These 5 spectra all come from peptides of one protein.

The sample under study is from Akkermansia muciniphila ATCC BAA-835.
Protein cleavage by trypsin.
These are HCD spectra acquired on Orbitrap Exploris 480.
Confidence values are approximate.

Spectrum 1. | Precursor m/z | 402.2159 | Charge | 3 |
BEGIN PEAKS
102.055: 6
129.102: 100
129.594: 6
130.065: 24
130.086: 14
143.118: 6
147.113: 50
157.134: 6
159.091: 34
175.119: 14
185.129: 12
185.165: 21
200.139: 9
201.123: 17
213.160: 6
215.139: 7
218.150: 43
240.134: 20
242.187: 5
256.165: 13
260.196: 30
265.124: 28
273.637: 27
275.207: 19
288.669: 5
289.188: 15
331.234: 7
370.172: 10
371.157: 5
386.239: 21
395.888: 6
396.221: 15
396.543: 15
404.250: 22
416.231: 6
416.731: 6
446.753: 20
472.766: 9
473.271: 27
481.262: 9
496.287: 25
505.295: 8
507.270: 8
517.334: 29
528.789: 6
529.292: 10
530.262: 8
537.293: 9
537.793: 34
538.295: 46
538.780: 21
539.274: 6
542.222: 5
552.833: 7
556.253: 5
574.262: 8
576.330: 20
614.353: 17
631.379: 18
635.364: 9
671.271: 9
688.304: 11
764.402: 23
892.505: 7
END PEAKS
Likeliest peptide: KDGSWNIEKK
ID confidence: 99%
Interpreted peaks: [(147.11, "y1"), (275.21, "y2"), (404.25, "y3"), (517.33, "y4"), (631.38, "y5"), (481.26, "y8(2+)"), (574.26, "b5"), (688.30, "b6"), (129.10, "y1-H2O"), (130.09, "y1-NH3"), (129.59, "y2-NH3(2+)"), (386.24, "y3-H2O"), (614.35, "y5-NH3"), (530.26, "y9-NH3(2+)"), (370.17, "b4-H2O"), (371.16, "b4-NH3"), (556.25, "b5-H2O"), (396.54, "p-NH3(3+)"), (102.06, "imm. E"), (159.09, "imm. W")]
Probable co-eluting peptide: VIVKEKFNAR (3+, m/z 401.91): y1 175.12, b2 213.16, y4 507.27, y5 635.36, y6 764.40, y7 892.51

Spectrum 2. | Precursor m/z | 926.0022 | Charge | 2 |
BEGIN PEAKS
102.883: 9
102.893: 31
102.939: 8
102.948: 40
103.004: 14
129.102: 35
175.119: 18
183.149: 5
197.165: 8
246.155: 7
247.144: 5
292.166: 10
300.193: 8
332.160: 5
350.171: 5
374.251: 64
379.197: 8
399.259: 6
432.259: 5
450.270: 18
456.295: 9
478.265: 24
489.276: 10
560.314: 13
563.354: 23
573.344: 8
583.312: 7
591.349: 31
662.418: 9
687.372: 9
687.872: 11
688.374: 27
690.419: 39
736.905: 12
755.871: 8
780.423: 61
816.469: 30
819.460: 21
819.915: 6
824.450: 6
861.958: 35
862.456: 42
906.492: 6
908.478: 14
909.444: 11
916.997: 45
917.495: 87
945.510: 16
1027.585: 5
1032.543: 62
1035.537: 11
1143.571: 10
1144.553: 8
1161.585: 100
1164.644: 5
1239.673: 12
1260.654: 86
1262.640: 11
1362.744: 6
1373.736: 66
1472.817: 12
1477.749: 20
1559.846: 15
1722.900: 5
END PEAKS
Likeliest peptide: KYSVLVESEKQADKAR
ID confidence: 99%
Interpreted peaks: [(175.12, "y1"), (246.16, "y2"), (374.25, "y3"), (489.28, "y4"), (560.31, "y5"), (688.37, "y6"), (816.47, "y7"), (945.51, "y8"), (1032.54, "y9"), (1161.59, "y10"), (1260.65, "y11"), (1373.74, "y12"), (687.37, "y12(2+)"), (1472.82, "y13"), (736.91, "y13(2+)"), (1559.85, "y14"), (780.42, "y14(2+)"), (1722.90, "y15"), (861.96, "y15(2+)"), (292.17, "b2"), (379.20, "b3"), (478.27, "b4"), (591.35, "b5"), (690.42, "b6"), (819.46, "b7"), (906.49, "b8"), (1035.54, "b9"), (1477.75, "b13"), (1143.57, "y10-H2O"), (1144.55, "y10-NH3"), (573.34, "b5-H2O"), (450.27, "a4"), (563.35, "a5"), (917.00, "p-H2O(2+)"), (917.50, "p-NH3(2+)"), (300.19, "int(SVL)"), (332.16, "int(YSV-H2O)"), (350.17, "int(YSV)"), (399.26, "int(SVLV)"), (687.87, "y12(2+) 13C"), (862.46, "y15(2+) 13C")]

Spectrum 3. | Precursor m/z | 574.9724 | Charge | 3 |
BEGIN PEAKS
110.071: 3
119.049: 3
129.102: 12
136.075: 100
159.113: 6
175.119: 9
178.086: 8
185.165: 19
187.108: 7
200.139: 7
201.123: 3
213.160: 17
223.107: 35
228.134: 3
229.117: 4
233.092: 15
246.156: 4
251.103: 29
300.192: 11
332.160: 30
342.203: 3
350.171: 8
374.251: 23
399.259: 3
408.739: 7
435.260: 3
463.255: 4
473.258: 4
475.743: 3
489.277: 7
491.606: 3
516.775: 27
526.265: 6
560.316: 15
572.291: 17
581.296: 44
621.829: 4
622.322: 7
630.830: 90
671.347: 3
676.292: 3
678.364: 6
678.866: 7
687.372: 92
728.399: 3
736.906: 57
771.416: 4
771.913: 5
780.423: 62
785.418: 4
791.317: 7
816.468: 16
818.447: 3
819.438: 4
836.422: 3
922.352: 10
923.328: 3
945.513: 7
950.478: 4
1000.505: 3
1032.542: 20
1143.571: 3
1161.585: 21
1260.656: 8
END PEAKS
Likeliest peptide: YSVLVESEKQADKAR
ID confidence: 99%
Interpreted peaks: [(175.12, "y1"), (246.16, "y2"), (374.25, "y3"), (489.28, "y4"), (560.32, "y5"), (816.47, "y7"), (408.74, "y7(2+)"), (945.51, "y8"), (473.26, "y8(2+)"), (1032.54, "y9"), (516.78, "y9(2+)"), (1161.59, "y10"), (581.30, "y10(2+)"), (1260.66, "y11"), (630.83, "y11(2+)"), (687.37, "y12(2+)"), (736.91, "y13(2+)"), (491.61, "y13(3+)"), (780.42, "y14(2+)"), (251.10, "b2"), (350.17, "b3"), (463.26, "b4"), (671.35, "y6-NH3"), (1143.57, "y10-H2O"), (572.29, "y10-H2O(2+)"), (621.83, "y11-H2O(2+)"), (622.32, "y11-NH3(2+)"), (678.36, "y12-H2O(2+)"), (678.87, "y12-NH3(2+)"), (728.40, "y13-NH3(2+)"), (771.42, "y14-H2O(2+)"), (771.91, "y14-NH3(2+)"), (233.09, "b2-H2O"), (332.16, "b3-H2O"), (223.11, "a2"), (435.26, "a4"), (159.11, "int(SV-CO)"), (185.17, "int(VL-CO)"), (187.11, "int(SV)"), (200.14, "int(KA)"), (201.12, "int(VE-CO)"), (213.16, "int(VL)"), (229.12, "int(VE)"), (300.19, "int(SVL)"), (342.20, "int(LVE)"), (399.26, "int(SVLV)"), (136.08, "imm. Y")]

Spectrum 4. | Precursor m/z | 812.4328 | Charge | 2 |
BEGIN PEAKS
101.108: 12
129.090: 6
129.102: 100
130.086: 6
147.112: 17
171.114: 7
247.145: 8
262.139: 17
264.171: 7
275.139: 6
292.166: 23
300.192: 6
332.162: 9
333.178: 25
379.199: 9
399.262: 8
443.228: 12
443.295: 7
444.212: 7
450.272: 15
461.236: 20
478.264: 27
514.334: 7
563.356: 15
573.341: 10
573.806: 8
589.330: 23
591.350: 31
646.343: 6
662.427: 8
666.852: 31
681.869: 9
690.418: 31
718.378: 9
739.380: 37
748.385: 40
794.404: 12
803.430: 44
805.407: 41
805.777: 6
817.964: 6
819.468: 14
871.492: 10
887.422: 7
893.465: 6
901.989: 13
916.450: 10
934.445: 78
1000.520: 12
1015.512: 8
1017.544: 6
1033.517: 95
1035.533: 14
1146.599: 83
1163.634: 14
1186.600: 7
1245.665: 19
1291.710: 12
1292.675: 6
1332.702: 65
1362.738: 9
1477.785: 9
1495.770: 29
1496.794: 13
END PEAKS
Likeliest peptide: KYSVLVESEKQADK
ID confidence: 99%
Interpreted peaks: [(147.11, "y1"), (262.14, "y2"), (333.18, "y3"), (461.24, "y4"), (589.33, "y5"), (718.38, "y6"), (805.41, "y7"), (934.45, "y8"), (1033.52, "y9"), (1146.60, "y10"), (573.81, "y10(2+)"), (1245.67, "y11"), (1332.70, "y12"), (666.85, "y12(2+)"), (1495.77, "y13"), (748.39, "y13(2+)"), (292.17, "b2"), (379.20, "b3"), (478.26, "b4"), (591.35, "b5"), (690.42, "b6"), (819.47, "b7"), (1035.53, "b9"), (1163.63, "b10"), (1291.71, "b11"), (646.34, "b11(2+)"), (1362.74, "b12"), (681.87, "b12(2+)"), (739.38, "b13(2+)"), (129.10, "y1-H2O"), (130.09, "y1-NH3"), (443.23, "y4-H2O"), (444.21, "y4-NH3"), (916.45, "y8-H2O"), (1015.51, "y9-H2O"), (275.14, "b2-NH3"), (573.34, "b5-H2O"), (101.11, "a1"), (264.17, "a2"), (450.27, "a4"), (563.36, "a5"), (662.43, "a6"), (803.43, "p-H2O(2+)"), (300.19, "int(SVL)"), (399.26, "int(SVLV)")]

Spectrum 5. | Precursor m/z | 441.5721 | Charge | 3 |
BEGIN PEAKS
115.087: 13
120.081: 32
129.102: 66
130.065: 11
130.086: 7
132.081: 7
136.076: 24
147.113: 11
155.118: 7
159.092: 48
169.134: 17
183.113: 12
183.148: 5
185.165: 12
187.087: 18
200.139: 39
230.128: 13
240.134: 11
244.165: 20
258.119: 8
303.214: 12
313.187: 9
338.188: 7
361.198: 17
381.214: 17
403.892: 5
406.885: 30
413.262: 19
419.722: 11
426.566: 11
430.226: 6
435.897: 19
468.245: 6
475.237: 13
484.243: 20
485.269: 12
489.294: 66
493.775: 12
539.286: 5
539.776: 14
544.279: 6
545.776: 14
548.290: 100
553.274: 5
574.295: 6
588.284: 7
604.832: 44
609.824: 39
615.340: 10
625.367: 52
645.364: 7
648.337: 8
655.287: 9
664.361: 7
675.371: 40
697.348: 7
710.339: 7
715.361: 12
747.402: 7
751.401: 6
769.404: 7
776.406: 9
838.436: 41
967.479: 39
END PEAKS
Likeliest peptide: NLKEYWWRK
ID confidence: 99%
Interpreted peaks: [(147.11, "y1"), (303.21, "y2"), (489.29, "y3"), (675.37, "y4"), (338.19, "y4(2+)"), (838.44, "y5"), (419.72, "y5(2+)"), (967.48, "y6"), (484.24, "y6(2+)"), (548.29, "y7(2+)"), (604.83, "y8(2+)"), (485.27, "b4"), (648.34, "b5"), (129.10, "y1-H2O"), (130.09, "y1-NH3"), (475.24, "y6-H2O(2+)"), (539.29, "y7-H2O(2+)"), (539.78, "y7-NH3(2+)"), (468.25, "b4-NH3"), (200.14, "a2"), (435.90, "p-NH3(3+)"), (136.08, "imm. Y"), (159.09, "imm. W")]

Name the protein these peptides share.
glycine--tRNA ligase (Amuc_1774, B2UMN6).

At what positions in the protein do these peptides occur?
NLKEYWWRK (51-59), KDGSWNIEKK (125-134), KYSVLVESEKQADK (134-147), KYSVLVESEKQADKAR (134-149), YSVLVESEKQADKAR (135-149).

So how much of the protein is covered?
Of the 525 residues in the protein, the peptides cover 34, or 6%.